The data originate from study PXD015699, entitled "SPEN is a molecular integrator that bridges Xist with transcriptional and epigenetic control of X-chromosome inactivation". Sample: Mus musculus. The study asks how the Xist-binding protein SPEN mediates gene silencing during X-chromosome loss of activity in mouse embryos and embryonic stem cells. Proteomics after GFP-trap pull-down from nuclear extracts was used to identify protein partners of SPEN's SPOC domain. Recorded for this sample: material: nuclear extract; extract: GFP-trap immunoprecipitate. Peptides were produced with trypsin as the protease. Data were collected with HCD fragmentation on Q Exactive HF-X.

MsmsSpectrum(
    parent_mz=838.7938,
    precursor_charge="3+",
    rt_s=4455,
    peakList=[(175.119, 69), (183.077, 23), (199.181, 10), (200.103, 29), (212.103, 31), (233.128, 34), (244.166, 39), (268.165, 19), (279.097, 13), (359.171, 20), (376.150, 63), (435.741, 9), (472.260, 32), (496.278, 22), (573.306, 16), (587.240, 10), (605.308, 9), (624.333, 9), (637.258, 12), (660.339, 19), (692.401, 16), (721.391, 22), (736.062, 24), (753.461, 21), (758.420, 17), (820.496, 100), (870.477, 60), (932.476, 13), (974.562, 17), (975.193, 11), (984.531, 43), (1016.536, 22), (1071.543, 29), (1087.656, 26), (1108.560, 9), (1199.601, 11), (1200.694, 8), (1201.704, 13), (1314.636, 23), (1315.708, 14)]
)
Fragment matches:
* 244.166 = y2 +PK
* 472.260 = y4 +PM
* 573.306 = y5 +T
* 660.339 = y6 +S
* 870.477 = y8 +PL
* 435.741 = y8 2+
* 984.531 = y9 +N
* 1071.543 = y10 +S
* 1199.601 = y11 +Q
* 1314.636 = y12 +D
* 820.496 = b8
* 974.562 = b10 +PG
* 1087.656 = b11 +L
* 212.103 = int. NP
* 268.165 = int. PGL
* 496.278 = int. PSTPL
* 624.333 = int. PGLLDQ
ID: KPPSTPLVPGLLDQSNPLSTPMPK
Estimated confidence: 99%
Formula: C113H188N28O34S
Theoretical neutral mass: 2513.3563 Da
Matched intensity: 51%
Backbone bonds with an ion: 12 of 23
Observed mass: 2513.360 Da
Stretches of unproven order: K1-V8, P9-G10, P17-L18, P21-M22, P23-K24